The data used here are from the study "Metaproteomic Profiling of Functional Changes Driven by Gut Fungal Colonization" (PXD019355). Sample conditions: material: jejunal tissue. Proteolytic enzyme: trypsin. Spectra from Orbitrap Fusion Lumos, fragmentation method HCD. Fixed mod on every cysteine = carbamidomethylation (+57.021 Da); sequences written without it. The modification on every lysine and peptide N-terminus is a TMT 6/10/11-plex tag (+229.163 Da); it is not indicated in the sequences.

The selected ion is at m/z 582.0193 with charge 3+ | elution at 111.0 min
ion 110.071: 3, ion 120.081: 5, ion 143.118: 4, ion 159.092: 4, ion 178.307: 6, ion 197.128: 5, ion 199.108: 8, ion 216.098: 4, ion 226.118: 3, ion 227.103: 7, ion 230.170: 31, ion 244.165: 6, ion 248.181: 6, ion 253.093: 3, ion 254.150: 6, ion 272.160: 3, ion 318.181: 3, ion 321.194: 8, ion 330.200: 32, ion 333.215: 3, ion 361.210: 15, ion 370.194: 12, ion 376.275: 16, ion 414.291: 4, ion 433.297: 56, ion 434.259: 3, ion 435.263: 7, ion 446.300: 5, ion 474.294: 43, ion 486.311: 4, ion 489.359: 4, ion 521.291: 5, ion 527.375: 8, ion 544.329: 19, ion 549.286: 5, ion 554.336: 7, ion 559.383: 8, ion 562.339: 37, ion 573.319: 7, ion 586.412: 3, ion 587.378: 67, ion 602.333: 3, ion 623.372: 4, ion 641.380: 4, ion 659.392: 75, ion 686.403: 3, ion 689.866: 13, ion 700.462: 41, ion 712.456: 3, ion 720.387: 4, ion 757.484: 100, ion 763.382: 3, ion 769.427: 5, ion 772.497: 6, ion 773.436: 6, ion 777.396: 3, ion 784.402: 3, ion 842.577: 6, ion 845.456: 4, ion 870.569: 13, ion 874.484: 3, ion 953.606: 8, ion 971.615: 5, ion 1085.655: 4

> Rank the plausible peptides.
MLILGITNPEGK
Conf.: secure

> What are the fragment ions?
376.275 = y(1), 433.297 = y(2), 562.339 = y(3), 659.392 = y(4), 330.200 = y(4)²⁺, 773.436 = y(5), 874.484 = y(6), 361.210 = b(1), 474.294 = b(2), 587.378 = b(3), 700.462 = b(4), 757.484 = b(5), 870.569 = b(6), 971.615 = b(7), 1085.655 = b(8), 544.329 = y(3)-H2O, 641.380 = y(4)-H2O, 321.194 = y(4)-H2O²⁺, 953.606 = b(7)-H2O, 333.215 = a(1), 446.300 = a(2), 559.383 = a(3), 842.577 = a(6), 199.108 = internal PE-CO, 216.098 = internal TN, 227.103 = internal PE, 254.150 = internal GIT-H2O, 272.160 = internal GIT, 230.170 = tag ion

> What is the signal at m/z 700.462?
The peak at m/z 700.462 is b(4): the first 4 residues (MLIL), charge 1+.